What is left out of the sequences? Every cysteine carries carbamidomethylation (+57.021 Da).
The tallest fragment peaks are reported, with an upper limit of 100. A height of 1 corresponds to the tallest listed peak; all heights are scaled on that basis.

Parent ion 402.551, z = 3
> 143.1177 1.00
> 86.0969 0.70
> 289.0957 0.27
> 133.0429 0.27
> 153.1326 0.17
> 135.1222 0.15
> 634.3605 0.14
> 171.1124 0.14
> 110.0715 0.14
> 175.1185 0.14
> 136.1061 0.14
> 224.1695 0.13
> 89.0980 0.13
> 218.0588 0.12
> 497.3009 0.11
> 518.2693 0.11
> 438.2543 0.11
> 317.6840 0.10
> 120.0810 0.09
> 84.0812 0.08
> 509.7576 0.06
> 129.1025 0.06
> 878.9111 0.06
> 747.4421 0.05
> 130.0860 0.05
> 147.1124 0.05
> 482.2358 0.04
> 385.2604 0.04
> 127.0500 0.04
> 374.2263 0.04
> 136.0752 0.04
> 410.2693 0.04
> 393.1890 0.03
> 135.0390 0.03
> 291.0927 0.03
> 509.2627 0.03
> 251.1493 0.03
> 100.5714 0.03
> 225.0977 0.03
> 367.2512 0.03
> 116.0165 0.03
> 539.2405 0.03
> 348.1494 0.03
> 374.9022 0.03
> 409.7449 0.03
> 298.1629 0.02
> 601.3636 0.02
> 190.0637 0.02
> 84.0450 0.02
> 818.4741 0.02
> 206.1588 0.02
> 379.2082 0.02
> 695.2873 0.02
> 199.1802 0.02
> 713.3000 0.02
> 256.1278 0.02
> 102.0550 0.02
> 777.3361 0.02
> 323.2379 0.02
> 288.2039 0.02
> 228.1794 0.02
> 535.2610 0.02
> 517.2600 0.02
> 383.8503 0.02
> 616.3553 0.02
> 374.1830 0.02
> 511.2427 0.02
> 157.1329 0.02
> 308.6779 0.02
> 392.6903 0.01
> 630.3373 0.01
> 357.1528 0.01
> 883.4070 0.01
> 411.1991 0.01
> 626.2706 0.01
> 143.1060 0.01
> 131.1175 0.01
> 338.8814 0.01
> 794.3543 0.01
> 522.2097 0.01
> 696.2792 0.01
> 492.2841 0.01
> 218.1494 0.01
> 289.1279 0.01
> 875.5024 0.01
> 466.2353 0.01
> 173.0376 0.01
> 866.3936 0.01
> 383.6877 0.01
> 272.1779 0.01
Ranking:
1) GLCGAIHSSVAK(+6) (high, 99%)
Modifications: a heavy SILAC label on K12; Share of listed intensity explained: 72%; Bonds covered: 10 of 11; Observed mass: 1204.631 Da
Ion assignments: imm L/I 86.0969; imm H 110.0715; imm C(cam) 133.0429; y1-H2O 135.1222; y1-NH3 136.1061; a2 143.1177; y1 153.1326; b2 171.1124; int CG-CO 190.0637; y2-H2O 206.1588; int CG 218.0588; y2 224.1695; int HS 225.0977; int IH 251.1493; int CGA 289.0957; y6-H2O 2+ 308.6779; y6 2+ 317.6840; y3 323.2379; y7 2+ 374.2263; int GAIH 379.2082; y8 2+ 409.7449; y4 410.2693; int HSSV 411.1991; y9 2+ 438.2543; y5 497.3009; y10-H2O 2+ 509.2627; y10-NH3 2+ 509.7576; y10 2+ 518.2693; y6-H2O 616.3553; y6 634.3605; y7 747.4421; y8 818.4741; y9 875.5024; b9 883.4070

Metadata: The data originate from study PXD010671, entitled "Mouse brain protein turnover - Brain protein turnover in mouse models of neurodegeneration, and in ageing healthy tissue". This sample is of Mus musculus origin. Sample details: medium: heavy lysine (13C6-lysine) diet. Protease for the digest: trypsin. The spectra come from Q Exactive, and fragmentation was by HCD.